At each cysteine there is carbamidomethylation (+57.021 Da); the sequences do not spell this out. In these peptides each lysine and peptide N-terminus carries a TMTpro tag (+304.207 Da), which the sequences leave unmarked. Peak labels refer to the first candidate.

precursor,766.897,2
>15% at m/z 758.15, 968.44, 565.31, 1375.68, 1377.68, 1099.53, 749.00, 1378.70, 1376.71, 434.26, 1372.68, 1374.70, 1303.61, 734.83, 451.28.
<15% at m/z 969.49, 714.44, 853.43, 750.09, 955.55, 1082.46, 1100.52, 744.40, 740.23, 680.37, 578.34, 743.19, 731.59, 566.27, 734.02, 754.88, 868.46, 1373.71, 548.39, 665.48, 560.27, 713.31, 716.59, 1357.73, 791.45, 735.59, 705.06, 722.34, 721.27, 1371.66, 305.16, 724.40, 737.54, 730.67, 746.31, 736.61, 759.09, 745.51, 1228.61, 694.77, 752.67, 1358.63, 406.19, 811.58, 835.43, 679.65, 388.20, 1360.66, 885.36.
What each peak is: 434.26 is b1, 451.28 is y1, 548.39 is y2-NH3, 560.27 is b3-H2O, 565.31 is y2, 566.27 is y2 isotope, 578.34 is b3, 665.48 is b4, 680.37 is y3, 722.34 is b5, 758.15 is prec-H2O++, 835.43 is b6-H2O, 853.43 is b6, 868.46 is y5, 955.55 is y6, 968.44 is b7, 969.49 is b7 isotope, 1082.46 is b8, 1099.53 is y8, 1100.52 is y8 isotope
What it could be:
#1 EGSSGMDNK - 99%
Modified residues: only the fixed ones
Molecular formula: C50[13C]14H107N13[15N]4O23S
Share of listed intensity explained: 47%
Backbone bonds with an ion: 7 of 8
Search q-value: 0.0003

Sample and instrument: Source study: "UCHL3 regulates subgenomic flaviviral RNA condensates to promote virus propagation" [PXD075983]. Origin (species): Homo sapiens. The sample: strain: HEK293; material: streptavidin pulldown of cell lysate; extract: biotinylated proteins (BASU proximity labelling, streptavidin enrichment); mixed conditions: ZIKV sfRNA-BoxB or control RNA motif, Zika virus or mock infection. Peptides were produced with trypsin as the protease. The peptide ions were fragmented by CID; the mass spectrometer was Q Exactive HF. Fragments were measured at unit resolution, so match them within 0.5 m/z.